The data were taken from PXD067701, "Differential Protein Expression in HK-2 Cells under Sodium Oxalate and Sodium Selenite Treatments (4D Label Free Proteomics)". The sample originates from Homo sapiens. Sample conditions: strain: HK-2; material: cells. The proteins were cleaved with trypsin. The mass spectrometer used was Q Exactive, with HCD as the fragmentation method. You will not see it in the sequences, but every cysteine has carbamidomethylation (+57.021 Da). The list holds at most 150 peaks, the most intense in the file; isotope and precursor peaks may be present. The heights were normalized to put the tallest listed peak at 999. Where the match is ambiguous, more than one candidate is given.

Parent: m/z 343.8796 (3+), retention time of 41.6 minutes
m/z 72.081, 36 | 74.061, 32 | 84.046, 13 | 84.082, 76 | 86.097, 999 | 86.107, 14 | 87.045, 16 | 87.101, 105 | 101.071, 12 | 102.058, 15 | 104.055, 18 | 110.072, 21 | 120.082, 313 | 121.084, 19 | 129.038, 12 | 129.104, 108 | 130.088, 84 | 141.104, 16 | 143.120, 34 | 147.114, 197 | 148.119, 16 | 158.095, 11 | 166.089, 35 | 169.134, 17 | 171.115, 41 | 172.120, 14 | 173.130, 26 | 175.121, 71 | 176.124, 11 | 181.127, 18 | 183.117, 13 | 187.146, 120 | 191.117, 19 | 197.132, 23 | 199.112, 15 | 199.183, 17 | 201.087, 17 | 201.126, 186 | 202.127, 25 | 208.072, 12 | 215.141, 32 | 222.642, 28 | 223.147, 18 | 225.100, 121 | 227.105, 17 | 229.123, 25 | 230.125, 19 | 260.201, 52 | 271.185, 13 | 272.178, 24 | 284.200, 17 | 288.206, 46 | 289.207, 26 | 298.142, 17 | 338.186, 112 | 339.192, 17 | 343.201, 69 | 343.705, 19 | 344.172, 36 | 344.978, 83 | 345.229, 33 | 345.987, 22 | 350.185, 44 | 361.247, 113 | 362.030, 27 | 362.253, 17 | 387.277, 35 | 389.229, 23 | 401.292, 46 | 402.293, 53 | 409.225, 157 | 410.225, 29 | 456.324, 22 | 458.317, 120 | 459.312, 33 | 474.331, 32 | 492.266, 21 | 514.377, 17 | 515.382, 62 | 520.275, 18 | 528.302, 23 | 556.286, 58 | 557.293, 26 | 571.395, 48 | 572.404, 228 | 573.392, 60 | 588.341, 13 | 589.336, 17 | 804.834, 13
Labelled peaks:
y1: 147.114
y1(2+): 74.061
y2: 260.201
y3: 361.247
y3(2+): 181.127
y4: 474.331
b2: 225.100
b3: 338.186
b4: 409.225
b5: 556.286
y1-18: 129.104
y1-17: 130.088
y3-18(2+): 172.120
y4-18: 456.324
a5: 528.302
LT-28 internal: 187.146
LT internal: 215.141
Imm-K-17: 84.082
Imm-L/I: 86.097
Imm-H: 110.072
Imm-F: 120.082
Imm-L/I isotope: 87.101
Imm-F isotope: 121.084
y1 isotope: 148.119
b3 isotope: 339.192
y3 isotope: 362.253
b4 isotope: 410.225
b5 isotope: 557.293
Candidate: SHIAFLTIK
Assignment confidence: 0.99
Alternative assignments: none
Mass error: +14.6 ppm; Cleavages seen: 7 of 8; Protein match: Lysosomal protective protein (CTSA, P10619); Protein's organism: Homo sapiens; Peptide ends: one end was not made by the enzyme; Order not shown by the fragments: S1-H2